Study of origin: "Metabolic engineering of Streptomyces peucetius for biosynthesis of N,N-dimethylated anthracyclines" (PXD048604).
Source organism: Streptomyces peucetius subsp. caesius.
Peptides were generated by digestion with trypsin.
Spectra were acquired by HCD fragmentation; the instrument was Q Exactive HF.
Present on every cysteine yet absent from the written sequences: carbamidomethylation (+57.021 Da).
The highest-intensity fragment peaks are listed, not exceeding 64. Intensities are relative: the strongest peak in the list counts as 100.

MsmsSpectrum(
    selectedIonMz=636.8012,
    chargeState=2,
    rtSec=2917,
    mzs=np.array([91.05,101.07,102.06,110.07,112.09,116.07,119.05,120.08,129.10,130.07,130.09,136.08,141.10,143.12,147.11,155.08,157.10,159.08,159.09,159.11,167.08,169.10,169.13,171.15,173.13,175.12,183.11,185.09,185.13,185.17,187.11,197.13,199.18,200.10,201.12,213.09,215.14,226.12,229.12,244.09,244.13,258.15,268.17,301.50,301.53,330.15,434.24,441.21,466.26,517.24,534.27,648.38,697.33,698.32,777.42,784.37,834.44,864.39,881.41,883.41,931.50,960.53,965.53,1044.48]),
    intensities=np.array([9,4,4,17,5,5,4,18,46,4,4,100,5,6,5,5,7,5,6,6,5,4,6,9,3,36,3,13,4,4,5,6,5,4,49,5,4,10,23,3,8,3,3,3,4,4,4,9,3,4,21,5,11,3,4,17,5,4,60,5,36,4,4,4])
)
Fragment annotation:
175.12,y1 +R
534.27,y4 +PFD
697.33,y5 +Y
784.37,y6 +S
881.41,y7 +P
441.21,y7^2
1044.48,y8 +Y
229.12,b2 +DL
517.24,y4-NH3
864.39,y7-NH3
201.12,a2
157.10,int. PS-CO
167.08,int. PS-H2O
185.09,int. PS
112.09,R-NH3 immonium
120.08,F immonium
136.08,Y immonium
Peptide: DLYPSYPFDR
Confidence in the match: 99%
Mods: none; Chemical formula: C60H81N13O18; Explained intensity: 56%; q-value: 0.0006; Protein's organism: Streptomyces peucetius; Precursor neutral mass: 1271.588 Da; Stretches of unproven order: D1-L2, P7-D9